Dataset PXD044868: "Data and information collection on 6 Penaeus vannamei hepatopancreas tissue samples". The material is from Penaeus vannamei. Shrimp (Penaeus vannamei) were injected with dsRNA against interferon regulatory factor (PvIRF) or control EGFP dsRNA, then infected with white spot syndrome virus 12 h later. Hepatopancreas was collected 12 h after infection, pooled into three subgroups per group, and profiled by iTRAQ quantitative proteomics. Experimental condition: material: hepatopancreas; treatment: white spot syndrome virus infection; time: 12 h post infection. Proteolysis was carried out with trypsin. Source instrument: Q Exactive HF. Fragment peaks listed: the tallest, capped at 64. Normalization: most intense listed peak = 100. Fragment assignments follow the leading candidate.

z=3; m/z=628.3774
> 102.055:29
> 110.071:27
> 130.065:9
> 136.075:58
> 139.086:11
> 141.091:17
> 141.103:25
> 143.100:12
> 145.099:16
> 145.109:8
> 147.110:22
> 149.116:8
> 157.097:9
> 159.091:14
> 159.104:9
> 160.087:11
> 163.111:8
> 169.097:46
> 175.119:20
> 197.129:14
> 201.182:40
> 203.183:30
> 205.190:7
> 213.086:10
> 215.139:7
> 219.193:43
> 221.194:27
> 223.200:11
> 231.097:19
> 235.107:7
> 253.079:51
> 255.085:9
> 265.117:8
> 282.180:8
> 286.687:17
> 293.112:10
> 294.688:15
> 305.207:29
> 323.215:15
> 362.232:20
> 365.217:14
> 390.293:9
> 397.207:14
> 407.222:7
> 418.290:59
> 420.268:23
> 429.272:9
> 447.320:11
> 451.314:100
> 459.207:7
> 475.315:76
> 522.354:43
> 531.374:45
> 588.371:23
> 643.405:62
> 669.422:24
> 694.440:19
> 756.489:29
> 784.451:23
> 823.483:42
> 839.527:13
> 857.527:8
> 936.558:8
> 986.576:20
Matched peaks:
451.314 → y1 +K[+304.2054]
522.354 → y2 +A
669.422 → y3 +F
784.451 → y4 +D
362.232 → b1 +[+304.2054]-G
475.315 → b2 +L
643.405 → b4 +PA
756.489 → b5 +I
857.527 → b6 +T
986.576 → b7 +E
839.527 → b6-H2O
447.320 → a2
282.180 → internal LPA
459.207 → internal TELD
102.055 → immonium E
Ranked matches:
  [+304.2054]-GLPAITELDFAK[+304.2054]	almost certain
Modified residues: an iTRAQ 8-plex tag on the N-terminus and an iTRAQ 8-plex tag on K12 | Precursor error: +4.2 ppm | Share of listed intensity explained: 33% | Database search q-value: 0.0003 | From protein: Putative calcium uptake protein 3, mitochondrial isoform X1 (C7M84_009559, A0A423T6L2) | Location: 19-30 | Organism: Penaeus vannamei | Measured neutral mass: 1882.110 Da | Order taken from the database: P3-A4